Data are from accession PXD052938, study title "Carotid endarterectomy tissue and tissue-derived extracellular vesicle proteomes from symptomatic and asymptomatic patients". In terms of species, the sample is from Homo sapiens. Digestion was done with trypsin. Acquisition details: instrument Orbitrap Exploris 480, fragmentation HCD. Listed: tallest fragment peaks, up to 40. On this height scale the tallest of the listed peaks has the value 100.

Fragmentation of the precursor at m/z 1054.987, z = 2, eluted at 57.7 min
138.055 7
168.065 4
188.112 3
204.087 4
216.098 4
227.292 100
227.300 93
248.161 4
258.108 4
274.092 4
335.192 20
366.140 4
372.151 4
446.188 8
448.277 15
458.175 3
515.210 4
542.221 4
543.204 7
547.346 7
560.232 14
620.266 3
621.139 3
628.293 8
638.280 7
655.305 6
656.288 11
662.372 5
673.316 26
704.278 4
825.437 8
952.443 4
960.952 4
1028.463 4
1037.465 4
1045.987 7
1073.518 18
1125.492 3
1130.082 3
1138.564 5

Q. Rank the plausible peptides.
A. TSQENISFETM(+15.99)YDVLSTK - near certain

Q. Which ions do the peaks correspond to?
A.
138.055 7 unassigned
168.065 4 unassigned
188.112 3 unassigned
204.087 4 unassigned
216.098 4 unassigned
227.292 100 unassigned
227.300 93 unassigned
248.161 4 y2
258.108 4 unassigned
274.092 4 unassigned
335.192 20 y3
366.140 4 unassigned
372.151 4 int. QEN
446.188 8 b4
448.277 15 y4
458.175 3 unassigned
515.210 4 unassigned
542.221 4 b5-H2O
543.204 7 b5-NH3
547.346 7 y5
560.232 14 b5
620.266 3 unassigned
621.139 3 unassigned
628.293 8 unassigned
638.280 7 unassigned
655.305 6 b6-H2O
656.288 11 b6-NH3
662.372 5 y6
673.316 26 b6
704.278 4 unassigned
825.437 8 y7
952.443 4 y16-NH3(2+)
960.952 4 y16(2+)
1028.463 4 unassigned
1037.465 4 unassigned
1045.987 7 prec-H2O(2+)
1073.518 18 y9
1125.492 3 unassigned
1130.082 3 unassigned
1138.564 5 y10-CH4SO

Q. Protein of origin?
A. Acid ceramidase (ASAH1, Q13510), residues 344 to 361.

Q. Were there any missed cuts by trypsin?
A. Zero.

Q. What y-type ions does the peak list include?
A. y2, y3, y4, y5, y6, y7, y9 and y16.